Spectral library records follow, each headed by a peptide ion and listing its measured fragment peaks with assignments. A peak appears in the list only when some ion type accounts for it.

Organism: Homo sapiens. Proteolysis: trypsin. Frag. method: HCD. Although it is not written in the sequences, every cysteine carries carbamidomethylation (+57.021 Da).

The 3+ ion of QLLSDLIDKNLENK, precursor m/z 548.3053
101.072;10.5 [a1]
102.056;11.9 [imm E]
129.103;100.0 [y1-H2O]
130.087;35.3 [y1-NH3]
147.113;47.8 [y1]
173.129;12.8 [internal LS-CO]
183.113;15.7 [internal LS-H2O]
201.124;27.1 [internal LS]
203.067;8.4 [internal SD]
214.156;38.9 [a2]
224.140;21.8 [b2-H2O]
225.124;12.6 [b2-NH3]
229.119;12.3 [internal DL]
242.150;12.7 [b2]
244.130;22.8 [y2-NH3]
261.157;59.9 [y2]
298.140;9.3 [internal LSD-H2O]
316.151;40.0 [internal LSD]
338.208;8.1 [b3-NH3]
372.189;9.0 [y3-H2O]
373.215;8.1 [y6 2+]
390.199;10.9 [y3]
429.236;13.1 [internal LLSD]
430.728;9.2 [y7 2+]
487.270;18.1 [y8 2+]
503.285;10.1 [y4]
539.284;48.6 [b5-H2O]
542.304;39.5 [precursor-H2O 3+]
543.813;28.4 [y9 2+]
600.302;11.1 [y5-NH3]
601.328;15.2 [y10 2+]
617.326;21.6 [y5]
644.842;80.5 [y11 2+]
652.368;35.6 [b6-H2O]
701.385;33.6 [y12 2+]
745.422;20.3 [y6]
765.455;9.1 [b7-H2O]
843.423;10.6 [y7-NH3]
860.449;54.8 [y7]
880.477;9.0 [b8-H2O]
973.533;23.0 [y8]
Confidence: 99%

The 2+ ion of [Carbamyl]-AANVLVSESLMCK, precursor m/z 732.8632
115.050;45.6 [b1]
129.102;35.2 [y1-H2O]
147.113;34.6 [y1]
158.092;16.0 [a2]
186.087;91.7 [b2]
286.102;16.0 [internal SES-H2O]
292.078;10.8 [internal MC]
300.131;100.0 [b3]
304.115;10.5 [internal SES]
307.144;83.1 [y2]
371.206;16.3 [a4]
399.201;56.8 [b4]
438.184;38.9 [y3]
551.267;13.7 [y4]
638.299;14.1 [y5]
854.379;37.9 [y7]
953.440;26.9 [y8]
Confidence: 99%